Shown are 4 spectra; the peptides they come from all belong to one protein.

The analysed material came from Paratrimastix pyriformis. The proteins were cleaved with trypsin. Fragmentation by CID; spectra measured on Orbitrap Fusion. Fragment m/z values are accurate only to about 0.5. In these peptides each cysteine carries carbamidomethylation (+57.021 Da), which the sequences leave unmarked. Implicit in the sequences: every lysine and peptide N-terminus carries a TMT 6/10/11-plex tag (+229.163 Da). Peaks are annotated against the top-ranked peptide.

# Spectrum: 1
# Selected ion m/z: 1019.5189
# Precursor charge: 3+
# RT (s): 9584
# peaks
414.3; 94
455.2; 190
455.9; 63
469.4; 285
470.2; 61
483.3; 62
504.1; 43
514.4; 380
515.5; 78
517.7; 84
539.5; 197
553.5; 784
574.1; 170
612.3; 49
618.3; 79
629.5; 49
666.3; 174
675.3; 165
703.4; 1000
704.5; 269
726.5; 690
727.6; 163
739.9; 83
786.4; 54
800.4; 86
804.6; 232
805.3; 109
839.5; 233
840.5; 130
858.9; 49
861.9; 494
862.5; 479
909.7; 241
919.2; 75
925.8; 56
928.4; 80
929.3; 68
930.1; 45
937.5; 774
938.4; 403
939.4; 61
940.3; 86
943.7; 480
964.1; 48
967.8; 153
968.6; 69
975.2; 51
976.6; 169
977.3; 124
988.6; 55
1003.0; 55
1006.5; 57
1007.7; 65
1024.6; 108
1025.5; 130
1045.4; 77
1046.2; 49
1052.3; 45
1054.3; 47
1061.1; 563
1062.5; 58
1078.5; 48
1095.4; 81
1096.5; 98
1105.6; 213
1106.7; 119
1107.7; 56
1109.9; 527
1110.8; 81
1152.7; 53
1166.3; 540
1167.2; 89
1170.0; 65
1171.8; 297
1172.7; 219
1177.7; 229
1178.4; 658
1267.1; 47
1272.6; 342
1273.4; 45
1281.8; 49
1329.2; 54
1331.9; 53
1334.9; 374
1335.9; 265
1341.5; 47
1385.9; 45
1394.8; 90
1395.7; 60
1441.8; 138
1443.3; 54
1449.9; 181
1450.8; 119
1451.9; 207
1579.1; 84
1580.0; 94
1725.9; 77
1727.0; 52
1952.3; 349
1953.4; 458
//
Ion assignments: {"514.4": "y4", "629.5": "y5", "726.5": "y6", "839.5": "y7", "1024.6": "y9", "1171.8": "y10", "1334.9": "y11", "1725.9": "y14", "976.6": "y16++", "1177.7": "y20++", "414.3": "b2", "703.4": "b4", "800.4": "b5", "937.5": "b6", "469.4": "b6++", "517.7": "b7++", "1105.6": "b8", "553.5": "b8++", "666.3": "b10++", "739.9": "b11++", "804.6": "b12++", "861.9": "b13++", "943.7": "b14++", "1045.4": "b16++", "1109.9": "b17++", "1166.3": "b18++", "1441.8": "b23++", "612.3": "y5-NH3", "1003.0": "y17-H2O++", "515.5": "y4 13C", "704.5": "b4 13C", "727.6": "y6 13C", "840.5": "y7 13C", "938.4": "b6 13C", "1106.7": "b8 13C", "1172.7": "y10 13C", "1335.9": "y11 13C", "1727.0": "y14 13C"}
Top candidate: ALCEPHPAPEFEDYFGQLPDLLLR [99%]

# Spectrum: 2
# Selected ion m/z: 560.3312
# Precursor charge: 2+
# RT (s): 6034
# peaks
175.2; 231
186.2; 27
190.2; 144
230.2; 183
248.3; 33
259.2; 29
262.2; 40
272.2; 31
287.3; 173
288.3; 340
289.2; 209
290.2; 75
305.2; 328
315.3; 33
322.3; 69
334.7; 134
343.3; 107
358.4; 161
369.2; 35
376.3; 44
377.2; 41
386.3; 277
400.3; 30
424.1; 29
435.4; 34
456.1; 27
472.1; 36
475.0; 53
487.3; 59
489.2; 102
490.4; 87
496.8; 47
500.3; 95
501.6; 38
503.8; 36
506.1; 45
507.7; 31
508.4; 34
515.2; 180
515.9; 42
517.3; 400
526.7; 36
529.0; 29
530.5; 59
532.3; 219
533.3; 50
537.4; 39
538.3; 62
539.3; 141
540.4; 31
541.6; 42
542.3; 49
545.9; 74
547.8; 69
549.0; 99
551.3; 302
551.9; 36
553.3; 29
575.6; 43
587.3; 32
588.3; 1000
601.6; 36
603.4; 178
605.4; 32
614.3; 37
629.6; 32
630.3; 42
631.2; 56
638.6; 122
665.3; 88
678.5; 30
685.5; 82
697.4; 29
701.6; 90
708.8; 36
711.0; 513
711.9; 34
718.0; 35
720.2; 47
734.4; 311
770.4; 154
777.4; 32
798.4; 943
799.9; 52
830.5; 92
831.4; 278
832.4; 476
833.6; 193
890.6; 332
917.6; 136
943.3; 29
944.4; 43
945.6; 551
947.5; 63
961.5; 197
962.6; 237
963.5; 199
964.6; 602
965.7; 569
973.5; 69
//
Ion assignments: {"175.2": "y1", "322.3": "y2", "435.4": "y3", "532.3": "y4", "603.4": "y5", "734.4": "y6", "287.3": "b1", "386.3": "b2", "517.3": "b3", "588.3": "b4", "685.5": "b5", "798.4": "b6", "945.6": "b7", "305.2": "y2-NH3", "500.3": "b3-NH3", "259.2": "a1", "358.4": "a2", "489.2": "a3", "917.6": "a7", "551.3": "prec-H2O++", "533.3": "y4 13C"}
Top candidate: GVMAPIFR [99%]

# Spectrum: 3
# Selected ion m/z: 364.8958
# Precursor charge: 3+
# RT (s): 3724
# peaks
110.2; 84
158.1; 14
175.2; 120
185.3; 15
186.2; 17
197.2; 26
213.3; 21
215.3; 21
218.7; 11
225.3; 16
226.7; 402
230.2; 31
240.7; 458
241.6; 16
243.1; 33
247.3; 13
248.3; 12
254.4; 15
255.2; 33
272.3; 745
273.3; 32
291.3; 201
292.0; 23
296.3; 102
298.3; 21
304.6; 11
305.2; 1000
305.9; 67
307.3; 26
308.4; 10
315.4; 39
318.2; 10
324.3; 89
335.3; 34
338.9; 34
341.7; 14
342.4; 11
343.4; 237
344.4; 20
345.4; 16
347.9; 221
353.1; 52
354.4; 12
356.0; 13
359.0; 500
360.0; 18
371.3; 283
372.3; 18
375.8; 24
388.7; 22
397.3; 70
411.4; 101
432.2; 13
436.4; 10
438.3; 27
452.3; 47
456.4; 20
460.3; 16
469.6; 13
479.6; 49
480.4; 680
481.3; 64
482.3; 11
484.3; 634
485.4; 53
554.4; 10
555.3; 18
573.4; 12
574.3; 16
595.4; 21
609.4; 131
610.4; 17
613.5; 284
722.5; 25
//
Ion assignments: {"175.2": "y1", "272.3": "y2", "371.3": "y3", "484.3": "y4", "613.5": "y5", "307.3": "y5++", "375.8": "y6++", "343.4": "b1", "480.4": "b2", "240.7": "b2++", "609.4": "b3", "305.2": "b3++", "722.5": "b4", "411.4": "b5++", "255.2": "y2-NH3", "595.4": "y5-H2O", "296.3": "b3-H2O++", "315.4": "a1", "359.0": "prec-H2O+++", "110.2": "immonium H", "372.3": "y3 13C", "481.3": "b2 13C", "485.4": "y4 13C", "610.4": "b3 13C"}
Top candidate: LHELVPR [99%]

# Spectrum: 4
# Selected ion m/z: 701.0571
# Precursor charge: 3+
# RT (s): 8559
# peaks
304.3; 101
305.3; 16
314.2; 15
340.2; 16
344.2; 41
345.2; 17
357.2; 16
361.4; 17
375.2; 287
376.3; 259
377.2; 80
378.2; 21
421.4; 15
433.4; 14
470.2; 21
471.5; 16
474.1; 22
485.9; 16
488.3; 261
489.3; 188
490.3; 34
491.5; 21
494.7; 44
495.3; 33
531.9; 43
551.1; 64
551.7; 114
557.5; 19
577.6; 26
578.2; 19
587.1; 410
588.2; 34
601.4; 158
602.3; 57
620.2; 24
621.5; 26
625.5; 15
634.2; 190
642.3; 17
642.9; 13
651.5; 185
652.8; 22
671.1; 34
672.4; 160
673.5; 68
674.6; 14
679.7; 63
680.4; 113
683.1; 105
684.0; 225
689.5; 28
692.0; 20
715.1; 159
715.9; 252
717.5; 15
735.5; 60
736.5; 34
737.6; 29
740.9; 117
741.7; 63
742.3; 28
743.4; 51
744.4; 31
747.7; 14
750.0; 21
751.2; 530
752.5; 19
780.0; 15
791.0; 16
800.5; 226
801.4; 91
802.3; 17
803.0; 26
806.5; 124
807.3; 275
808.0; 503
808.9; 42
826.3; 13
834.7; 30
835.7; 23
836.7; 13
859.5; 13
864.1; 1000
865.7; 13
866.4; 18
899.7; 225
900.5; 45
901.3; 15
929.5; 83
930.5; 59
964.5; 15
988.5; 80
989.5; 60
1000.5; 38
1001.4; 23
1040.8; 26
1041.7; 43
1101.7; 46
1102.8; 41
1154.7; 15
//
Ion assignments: {"304.3": "y2", "375.2": "y3", "488.3": "y4", "601.4": "y5", "672.4": "y6", "743.4": "y7", "800.5": "y8", "929.5": "y9", "1000.5": "y10", "988.5": "b7", "1101.7": "b8", "587.1": "b9++", "651.5": "b10++", "715.9": "b12++", "751.2": "b13++", "807.3": "b14++", "864.1": "b15++", "899.7": "b16++", "602.3": "y5 13C", "673.5": "y6 13C", "744.4": "y7 13C", "801.4": "y8 13C", "930.5": "y9 13C", "989.5": "b7 13C", "1001.4": "y10 13C"}
Top candidate: MLLQSGELAEGAAILAER [99%]

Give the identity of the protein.
tRNA-splicing endonuclease positive effector (PAPYR_10549, A0ABQ8U5S2).